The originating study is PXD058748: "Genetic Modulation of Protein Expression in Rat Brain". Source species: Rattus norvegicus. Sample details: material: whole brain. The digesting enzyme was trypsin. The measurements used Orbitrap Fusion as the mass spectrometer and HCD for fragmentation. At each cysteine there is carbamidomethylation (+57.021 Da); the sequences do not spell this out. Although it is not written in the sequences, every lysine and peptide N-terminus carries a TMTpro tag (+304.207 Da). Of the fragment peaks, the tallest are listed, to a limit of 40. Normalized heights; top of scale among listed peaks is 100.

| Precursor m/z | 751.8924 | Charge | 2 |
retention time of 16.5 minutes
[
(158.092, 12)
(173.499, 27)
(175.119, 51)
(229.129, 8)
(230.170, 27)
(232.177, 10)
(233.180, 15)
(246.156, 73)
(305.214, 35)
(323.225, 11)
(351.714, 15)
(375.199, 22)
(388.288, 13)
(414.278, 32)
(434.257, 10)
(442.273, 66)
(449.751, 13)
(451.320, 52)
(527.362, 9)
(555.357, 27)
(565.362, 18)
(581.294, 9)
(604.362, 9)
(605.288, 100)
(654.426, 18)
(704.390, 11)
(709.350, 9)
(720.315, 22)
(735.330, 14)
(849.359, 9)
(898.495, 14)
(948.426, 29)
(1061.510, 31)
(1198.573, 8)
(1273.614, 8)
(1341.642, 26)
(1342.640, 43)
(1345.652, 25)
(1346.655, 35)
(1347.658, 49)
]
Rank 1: HIVEDTEEAR
Confidence: 99%
PTMs: only the fixed ones
Monoisotopic mass: 1501.7697 Da
Matched intensity: 56%
Protein match: Methionine synthase (Mtr, Q9Z2Q4)
Residues: 674-683
Organism: Rattus norvegicus
Measured neutral mass: 1501.770 Da
Peak identities: 175.119 is y1, 246.156 is y2, 375.199 is y3, 605.288 is y5, 720.315 is y6, 849.359 is y7, 948.426 is y8, 1061.510 is y9, 442.273 is b1, 555.357 is b2, 654.426 is b3, 898.495 is b5, 449.751 is b5^2, 158.092 is y1-17, 229.129 is y2-17, 414.278 is a1, 527.362 is a2, 305.214 is intact tag